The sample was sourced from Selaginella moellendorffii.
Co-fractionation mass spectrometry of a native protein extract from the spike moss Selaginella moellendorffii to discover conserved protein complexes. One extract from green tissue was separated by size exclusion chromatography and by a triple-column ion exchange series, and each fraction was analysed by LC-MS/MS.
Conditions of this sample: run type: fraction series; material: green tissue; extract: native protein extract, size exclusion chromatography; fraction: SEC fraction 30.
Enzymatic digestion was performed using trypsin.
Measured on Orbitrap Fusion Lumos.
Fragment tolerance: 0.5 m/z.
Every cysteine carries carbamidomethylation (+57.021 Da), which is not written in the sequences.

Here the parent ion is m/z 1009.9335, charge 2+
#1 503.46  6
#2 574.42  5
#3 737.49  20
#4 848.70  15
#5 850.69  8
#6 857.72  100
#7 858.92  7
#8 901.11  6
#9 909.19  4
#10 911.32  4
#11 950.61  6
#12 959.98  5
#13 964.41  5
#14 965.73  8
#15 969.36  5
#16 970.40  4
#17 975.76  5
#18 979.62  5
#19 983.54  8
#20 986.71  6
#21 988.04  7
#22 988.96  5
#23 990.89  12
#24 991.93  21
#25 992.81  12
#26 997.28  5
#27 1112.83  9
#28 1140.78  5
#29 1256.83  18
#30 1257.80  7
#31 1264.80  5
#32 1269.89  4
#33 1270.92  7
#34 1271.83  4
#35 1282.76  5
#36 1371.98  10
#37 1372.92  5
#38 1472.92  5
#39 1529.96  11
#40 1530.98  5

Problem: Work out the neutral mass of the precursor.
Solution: Neutral mass: 2017.852 Da; formula: (m/z − 1.00728) × 2.

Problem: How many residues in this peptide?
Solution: It contains 19 residues.

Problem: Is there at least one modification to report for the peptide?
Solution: Yes. To report: dioxidation on W1.

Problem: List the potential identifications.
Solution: {"W[+31.9898]SPSGTDGSFDIYASDGPK": "90%"}

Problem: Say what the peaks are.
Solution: y5 503.46; y6 574.42; y7 737.49; y17-H2O++ 848.70; y8 850.69; y17++ 857.72; y18++ 901.11; y9 965.73; y10 1112.83; y12 1256.83; y12 isotope 1257.80; b12-H2O 1264.80; b12 1282.76; y13 1371.98; y13 isotope 1372.92; y14 1472.92; y15 1529.96; y15 isotope 1530.98

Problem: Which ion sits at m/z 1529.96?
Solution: At m/z 1529.96 the ion is y15, which denotes the last 15 residues (GTDGSFDIYASDGPK), charge 1+.